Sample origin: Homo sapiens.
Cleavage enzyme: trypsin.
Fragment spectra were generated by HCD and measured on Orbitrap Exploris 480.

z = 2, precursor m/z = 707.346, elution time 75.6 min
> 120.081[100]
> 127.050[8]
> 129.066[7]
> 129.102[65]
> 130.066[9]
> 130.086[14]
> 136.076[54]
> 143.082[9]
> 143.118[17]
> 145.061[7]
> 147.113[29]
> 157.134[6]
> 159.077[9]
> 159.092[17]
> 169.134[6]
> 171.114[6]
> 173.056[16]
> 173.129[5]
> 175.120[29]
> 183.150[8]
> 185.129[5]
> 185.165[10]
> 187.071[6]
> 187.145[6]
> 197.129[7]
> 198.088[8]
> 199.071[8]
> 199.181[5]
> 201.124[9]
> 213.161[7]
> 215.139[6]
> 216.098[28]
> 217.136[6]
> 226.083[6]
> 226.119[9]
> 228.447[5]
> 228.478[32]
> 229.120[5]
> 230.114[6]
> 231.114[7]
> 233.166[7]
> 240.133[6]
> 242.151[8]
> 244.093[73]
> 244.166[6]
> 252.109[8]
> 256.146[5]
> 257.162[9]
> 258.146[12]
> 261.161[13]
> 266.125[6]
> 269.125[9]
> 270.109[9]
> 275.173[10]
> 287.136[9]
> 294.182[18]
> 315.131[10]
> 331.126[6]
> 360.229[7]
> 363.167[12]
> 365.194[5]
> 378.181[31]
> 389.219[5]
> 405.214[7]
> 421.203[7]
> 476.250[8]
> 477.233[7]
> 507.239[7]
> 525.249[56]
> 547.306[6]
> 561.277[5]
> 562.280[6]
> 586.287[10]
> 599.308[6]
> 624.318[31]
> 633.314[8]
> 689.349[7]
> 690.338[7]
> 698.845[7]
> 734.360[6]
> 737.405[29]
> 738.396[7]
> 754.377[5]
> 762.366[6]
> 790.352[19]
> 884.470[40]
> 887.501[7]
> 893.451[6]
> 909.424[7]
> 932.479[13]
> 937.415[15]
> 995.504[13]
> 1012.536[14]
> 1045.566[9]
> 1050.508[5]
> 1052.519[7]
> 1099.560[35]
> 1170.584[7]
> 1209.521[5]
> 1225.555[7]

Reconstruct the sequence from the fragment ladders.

The neutral mass calculated from the precursor m/z 707.346 and charge 2+ is 1412.677 Da.

Series: y; read from: C-terminus; start: water plus a proton (19.018):
y1 147.113: +128.095 = K
y2 275.173: +128.060 = Q
y3 378.181: +103.008 = C
y4 525.249: +147.068 = F
y5 624.318: +99.069 = V
y6 737.405: +113.087 = L/I
y7 884.470: +147.065 = F
y8 1012.536: +128.066 = Q
y9 1099.560: +87.024 = S
Delta mass, final y ion to intact peptide (MH+): 314.12 = maybe Q + W; order not shown

b ions in order from the N-terminus, measured from a proton (1.007):
b2 173.056: +172.049 = maybe D + G; order not shown
b3 244.093: +71.037 = A
b4 315.131: +71.038 = A

The steps fix {172.049}AASQFLVFCQK, where a mass stands for residues that they leave open. Any L could be I.

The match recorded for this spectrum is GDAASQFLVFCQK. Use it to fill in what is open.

GD weighs 172.048, for the gap of 172.049.
Calculated mass 1412.676 Da; observed 1412.677 Da.

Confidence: secure
Interpreted peaks:
y1: 147.113
y2: 275.173
y3: 378.181
y4: 525.249
y5: 624.318
y6: 737.405
y7: 884.470
y8: 1012.536
y9: 1099.560
b2: 173.056
b3: 244.093
b4: 315.131
y1-H2O: 129.102
y1-NH3: 130.086
y2-H2O: 257.162
y2-NH3: 258.146
y4-H2O: 507.239
y8-NH3: 995.504
b3-H2O: 226.083
a2: 145.061
a3: 216.098
a4: 287.136
internal-AA: 143.082
internal-AS: 159.077
internal-LV-CO: 185.165
internal-DA: 187.071
internal-LV: 213.161
internal-AAS: 230.114
internal-FL-CO: 233.166
internal-FL: 261.161
internal-FLV: 360.229
internal-SQF: 363.167
internal-QFL: 389.219
internal-SQFL: 476.250
immonium F: 120.081
Likely interfering peptide: NDQRFEFLQPWHQYNAYYEFK/4 at m/z 706.58, with y2 294.182, y4 586.287, b6 790.352, b7 937.415, b8 1050.508, y9 1225.555